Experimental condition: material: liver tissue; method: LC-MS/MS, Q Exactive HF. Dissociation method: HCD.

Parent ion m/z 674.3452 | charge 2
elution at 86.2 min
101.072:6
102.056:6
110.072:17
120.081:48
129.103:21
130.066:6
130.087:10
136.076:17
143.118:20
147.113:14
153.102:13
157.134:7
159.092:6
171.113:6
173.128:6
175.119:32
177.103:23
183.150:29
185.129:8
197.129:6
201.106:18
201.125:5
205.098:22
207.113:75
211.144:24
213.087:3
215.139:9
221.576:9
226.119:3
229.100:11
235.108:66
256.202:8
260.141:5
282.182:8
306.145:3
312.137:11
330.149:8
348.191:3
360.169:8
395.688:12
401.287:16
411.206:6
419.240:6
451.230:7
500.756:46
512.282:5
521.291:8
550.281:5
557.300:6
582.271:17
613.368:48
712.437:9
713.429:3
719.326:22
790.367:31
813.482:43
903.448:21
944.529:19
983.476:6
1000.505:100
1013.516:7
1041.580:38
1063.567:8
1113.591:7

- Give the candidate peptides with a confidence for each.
  1. SFLPLAHMFER, probability 99%

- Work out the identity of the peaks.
  immonium E 102.056
immonium H 110.072
immonium F 120.081
int(LA-CO) 157.134
y1 175.119
int(LP-CO) 183.150
int(LA) 185.129
a2 207.113
int(LP) 211.144
b2 235.108
int(PLA) 282.182
b3 348.191
y5++ 360.169
y6++ 395.688
int(PLAH) 419.240
y3 451.230
y8++ 500.756
int(PLAHM) 550.281
y9++ 557.300
y4 582.271
y5 719.326
y6 790.367
y7 903.448
y8-NH3 983.476
y8 1000.505
y9 1113.591

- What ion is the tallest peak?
  The ion at m/z 1000.505 is y8, corresponding to the last 8 residues (PLAHMFER), charge 1+.